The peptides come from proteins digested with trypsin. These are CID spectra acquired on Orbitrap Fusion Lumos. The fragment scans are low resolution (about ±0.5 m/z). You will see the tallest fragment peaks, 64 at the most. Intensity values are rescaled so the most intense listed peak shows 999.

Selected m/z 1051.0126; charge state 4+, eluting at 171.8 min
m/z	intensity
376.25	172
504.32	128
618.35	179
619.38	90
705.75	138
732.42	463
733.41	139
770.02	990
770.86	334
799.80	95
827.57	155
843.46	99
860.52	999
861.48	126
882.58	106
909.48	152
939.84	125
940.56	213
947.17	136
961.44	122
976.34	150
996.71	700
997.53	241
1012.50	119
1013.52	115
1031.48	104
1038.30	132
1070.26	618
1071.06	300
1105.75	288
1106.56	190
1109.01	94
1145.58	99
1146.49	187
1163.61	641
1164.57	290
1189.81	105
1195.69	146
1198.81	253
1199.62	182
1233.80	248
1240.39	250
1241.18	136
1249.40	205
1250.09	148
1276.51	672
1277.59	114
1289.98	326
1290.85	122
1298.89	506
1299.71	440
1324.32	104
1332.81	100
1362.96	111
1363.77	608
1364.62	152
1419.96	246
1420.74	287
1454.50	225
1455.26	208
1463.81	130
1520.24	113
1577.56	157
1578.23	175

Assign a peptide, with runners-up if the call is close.
[TMT6plex]-ENGIHEEQDQEPQDLFADATVELSLDSTQNNQK[TMT6plex]
Certainty: 99%

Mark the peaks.
y1 +K[TMT6plex] (376.25), y2 +Q (504.32), y3 +N (618.35), y4 +N (732.42), y5 +Q (860.52), y6 +T (961.44), y8 +DS (1163.61), y9 +L (1276.51), y10 +S (1363.77), b6 (909.48), b11(2+) (770.02), b13(2+) +PQ (882.58), b16(2+) +DLF (1070.26), b19(2+) +ADA (1198.81), b20(2+) +T (1249.40), b21(2+) +V (1298.89), b23(2+) +EL (1419.96), b26(2+) +SLD (1577.56), y5-NH3 (843.46), y8-H2O (1145.58), b19-H2O(2+) (1189.81), y16(2+) or b15(2+) (996.71), y18(2+) or b17(2+) (1105.75), y3 iso1 (619.38), y4 iso1 (733.41), y5 iso1 (861.48), y8 iso1 (1164.57), y9 iso1 (1277.59), y10 iso1 (1364.62)

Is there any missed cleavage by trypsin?
Count: 0.

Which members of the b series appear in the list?
b6, b11, b13, b16, b19, b20, b21, b23 and b26.

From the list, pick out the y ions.
y1, y2, y3, y4, y5, y6, y8, y9 and y10.